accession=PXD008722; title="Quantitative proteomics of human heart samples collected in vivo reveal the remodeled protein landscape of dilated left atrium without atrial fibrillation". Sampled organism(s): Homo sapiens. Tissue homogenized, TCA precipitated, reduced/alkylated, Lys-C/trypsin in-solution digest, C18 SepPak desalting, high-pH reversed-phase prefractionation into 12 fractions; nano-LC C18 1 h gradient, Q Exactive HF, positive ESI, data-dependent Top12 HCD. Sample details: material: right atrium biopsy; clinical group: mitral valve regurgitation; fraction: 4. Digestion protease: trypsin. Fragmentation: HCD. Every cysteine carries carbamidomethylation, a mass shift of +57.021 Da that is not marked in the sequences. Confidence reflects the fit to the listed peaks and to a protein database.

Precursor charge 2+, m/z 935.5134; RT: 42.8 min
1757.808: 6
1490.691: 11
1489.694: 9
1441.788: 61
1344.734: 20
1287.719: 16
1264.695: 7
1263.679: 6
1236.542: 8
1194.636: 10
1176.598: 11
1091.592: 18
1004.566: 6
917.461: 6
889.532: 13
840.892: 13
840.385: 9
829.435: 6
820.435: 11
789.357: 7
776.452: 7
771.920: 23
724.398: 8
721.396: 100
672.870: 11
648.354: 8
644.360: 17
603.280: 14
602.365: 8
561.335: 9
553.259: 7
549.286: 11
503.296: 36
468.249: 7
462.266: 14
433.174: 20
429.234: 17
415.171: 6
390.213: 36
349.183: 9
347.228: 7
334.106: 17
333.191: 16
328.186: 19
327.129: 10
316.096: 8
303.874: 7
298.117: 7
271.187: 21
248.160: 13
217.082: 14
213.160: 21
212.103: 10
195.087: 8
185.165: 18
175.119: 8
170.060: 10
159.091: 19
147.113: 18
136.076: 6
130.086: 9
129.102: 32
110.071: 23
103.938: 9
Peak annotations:
721.396	y14(2+)
1441.788	y14
129.102	y1-H2O
771.920	y15(2+)
213.160	b2
1344.734	y13
328.186	b3
147.113	y1
1091.592	y10
185.165	a2
644.360	y12(2+)
429.234	b4
1287.719	y12
217.082	int(DT)
248.160	y2
889.532	y8
820.435	y16-H2O(2+)
672.870	y13(2+)
549.286	y5
130.086	y1-NH3
648.354	y6
553.259	int(PGPVSD)
347.228	y3
776.452	y7
1004.566	y9
829.435	y16(2+)
Candidate: VLDTPGPVSDLKVSDVTK (0.99)
Mass error: +1.5 ppm; Intensity explained: 53%; Cleavages seen: 14 of 17; Protein: Titin (TTN, Q8WZ42); Precursor neutral mass: 1869.012 Da